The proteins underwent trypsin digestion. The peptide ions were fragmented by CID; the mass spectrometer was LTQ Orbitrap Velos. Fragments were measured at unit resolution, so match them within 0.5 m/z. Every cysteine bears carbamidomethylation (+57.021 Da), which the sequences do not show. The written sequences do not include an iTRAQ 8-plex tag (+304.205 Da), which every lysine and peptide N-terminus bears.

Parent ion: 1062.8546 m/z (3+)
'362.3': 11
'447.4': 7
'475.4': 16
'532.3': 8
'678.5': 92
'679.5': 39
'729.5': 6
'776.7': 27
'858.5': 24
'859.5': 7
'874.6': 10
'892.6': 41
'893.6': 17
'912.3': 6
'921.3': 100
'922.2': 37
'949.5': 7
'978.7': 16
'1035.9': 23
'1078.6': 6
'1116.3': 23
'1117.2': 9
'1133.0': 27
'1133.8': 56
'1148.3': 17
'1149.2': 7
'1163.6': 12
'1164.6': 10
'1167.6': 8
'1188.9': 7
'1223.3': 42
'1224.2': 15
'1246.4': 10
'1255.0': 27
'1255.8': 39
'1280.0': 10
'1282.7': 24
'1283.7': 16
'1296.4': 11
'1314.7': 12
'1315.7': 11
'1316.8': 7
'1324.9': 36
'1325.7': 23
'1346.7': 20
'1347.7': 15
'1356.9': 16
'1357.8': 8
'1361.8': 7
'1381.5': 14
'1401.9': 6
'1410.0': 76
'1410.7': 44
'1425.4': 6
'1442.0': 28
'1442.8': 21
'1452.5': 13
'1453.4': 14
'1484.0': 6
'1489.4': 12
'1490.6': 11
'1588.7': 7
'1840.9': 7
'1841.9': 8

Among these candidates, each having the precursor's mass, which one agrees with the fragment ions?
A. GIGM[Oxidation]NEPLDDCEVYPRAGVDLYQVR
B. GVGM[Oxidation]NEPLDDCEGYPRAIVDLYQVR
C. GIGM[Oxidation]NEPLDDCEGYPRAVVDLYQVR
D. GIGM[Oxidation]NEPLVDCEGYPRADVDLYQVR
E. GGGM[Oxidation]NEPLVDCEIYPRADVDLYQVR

Answer: D

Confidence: almost certain
Identified fragments: 678.5 y5; 892.6 y7; 1078.6 y9; 776.7 y13^2; 1840.9 y15; 921.3 y15^2; 978.7 y16^2; 1133.0 y19^2; 1356.9 y23^2; 362.3 b1; 475.4 b2; 532.3 b3; 1346.7 b10; 1148.3 b18^2; 874.6 y7-H2O; 1314.7 y11-NH3; 447.4 a2; 1255.0 y21^2 or b20^2; 893.6 y7 13C; 1315.7 y11-NH3 13C; 1347.7 b10 13C; 1841.9 y15 13C